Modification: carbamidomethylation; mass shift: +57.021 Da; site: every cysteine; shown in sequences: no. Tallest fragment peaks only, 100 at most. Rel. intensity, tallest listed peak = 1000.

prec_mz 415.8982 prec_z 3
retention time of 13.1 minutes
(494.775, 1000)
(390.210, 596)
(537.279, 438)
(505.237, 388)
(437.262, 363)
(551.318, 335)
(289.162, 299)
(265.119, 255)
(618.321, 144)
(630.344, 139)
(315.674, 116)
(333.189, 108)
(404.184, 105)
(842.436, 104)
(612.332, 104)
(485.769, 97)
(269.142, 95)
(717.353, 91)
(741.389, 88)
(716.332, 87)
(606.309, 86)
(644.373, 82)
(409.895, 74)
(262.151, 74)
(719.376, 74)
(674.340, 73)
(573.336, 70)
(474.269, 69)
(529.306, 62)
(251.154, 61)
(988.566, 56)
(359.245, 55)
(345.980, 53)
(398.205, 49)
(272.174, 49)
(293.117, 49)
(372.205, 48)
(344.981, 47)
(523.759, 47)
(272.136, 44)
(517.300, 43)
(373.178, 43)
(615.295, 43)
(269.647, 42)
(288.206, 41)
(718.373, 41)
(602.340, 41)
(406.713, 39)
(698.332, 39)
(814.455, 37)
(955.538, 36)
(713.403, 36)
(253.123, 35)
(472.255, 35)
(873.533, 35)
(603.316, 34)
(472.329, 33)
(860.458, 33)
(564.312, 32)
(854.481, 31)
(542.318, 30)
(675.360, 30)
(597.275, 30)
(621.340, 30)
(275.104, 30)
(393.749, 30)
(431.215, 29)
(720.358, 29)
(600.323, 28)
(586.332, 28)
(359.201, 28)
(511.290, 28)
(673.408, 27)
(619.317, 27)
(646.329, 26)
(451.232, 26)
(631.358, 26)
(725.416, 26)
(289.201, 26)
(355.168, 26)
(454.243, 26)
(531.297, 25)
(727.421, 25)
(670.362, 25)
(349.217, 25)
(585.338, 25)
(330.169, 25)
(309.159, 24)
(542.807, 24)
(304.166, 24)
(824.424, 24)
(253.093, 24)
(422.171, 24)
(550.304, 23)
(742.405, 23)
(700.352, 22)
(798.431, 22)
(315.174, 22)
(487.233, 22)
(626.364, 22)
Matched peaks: 517.30 = y5, 673.41 = y6, 393.75 = y7(2+), 437.26 = y8(2+), 494.78 = y9(2+), 551.32 = y10(2+), 373.18 = b4, 485.77 = y9-18(2+), 542.32 = y10-18(2+), 542.81 = y10-17(2+), 355.17 = b4-18, 409.90 = precursor-18(3+), 472.26 = internal-DSIR
Rank 1: GSIDSIRPTATK - 99%
Molecular formula: C52H92N16O19
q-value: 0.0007
Protein: Phosphoglucosamine mutase (glmM, Q1D498)
Stretches of unproven order: G1-S2, P8-K12

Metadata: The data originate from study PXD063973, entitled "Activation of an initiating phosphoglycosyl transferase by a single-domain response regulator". Species of origin: Myxococcus xanthus DK 1622. Experimental condition: strain: DK1622 background; material: cells. Protease used: trypsin. These are HCD spectra acquired on Orbitrap Exploris 480.